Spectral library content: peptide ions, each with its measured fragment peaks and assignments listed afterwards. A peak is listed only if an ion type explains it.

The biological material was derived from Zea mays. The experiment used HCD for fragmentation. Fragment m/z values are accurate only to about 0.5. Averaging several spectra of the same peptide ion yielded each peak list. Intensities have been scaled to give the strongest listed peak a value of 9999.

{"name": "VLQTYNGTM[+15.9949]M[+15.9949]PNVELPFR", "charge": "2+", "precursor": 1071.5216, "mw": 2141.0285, "peak_list": [[158.15,1055,"y1-NH3"],[175.14,2784,"y1"],[185.16,3002,"a2"],[213.12,3015,"b2"],[341.30,1789,"b3"],[402.29,1203,"y3-NH3"],[419.33,9999,"y3"],[420.37,1840,"y3 iso1"],[424.32,1607,"b4-H2O"],[442.32,1341,"b4"],[532.36,4624,"y4"],[533.38,1857,"y4 iso1"],[661.56,2826,"y5"],[662.42,1033,"y5 iso1"],[760.62,1890,"y6 or y13-H2O^2"],[859.49,1089,"b8-H2O"],[971.62,9527,"y8"],[972.59,5936,"y8 iso1"],[1006.51,1791,"b9-H2O"],[1118.65,1649,"y9"],[1423.79,1580,"y12"],[1424.76,1547,"y12 iso1"],[1537.82,1607,"y13"]]}
Reliability: 99%

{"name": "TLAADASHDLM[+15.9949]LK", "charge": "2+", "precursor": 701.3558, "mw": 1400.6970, "peak_list": [[129.12,1963,"y1-H2O"],[147.07,1754,"y1"],[187.09,9999,"a2"],[215.06,5908,"b2"],[242.06,928,"y2-H2O"],[258.08,1163,"a3"],[260.10,1560,"y2"],[286.16,1742,"b3"],[465.92,1086,"y8^2"],[472.22,967,"b5"],[520.36,905,"y4"],[594.42,2719,"y11^2"],[618.29,1139,"y5-NH3"],[630.17,795,"b7"],[635.31,798,"y5"],[692.38,893,"precursor-H2O^2"],[859.42,854,"y7"],[930.39,1050,"y8"],[1045.39,1389,"y9"],[1116.49,784,"y10"],[1187.61,1374,"y11"],[1188.56,1148,"y11 iso1"]]}
Reliability: 99%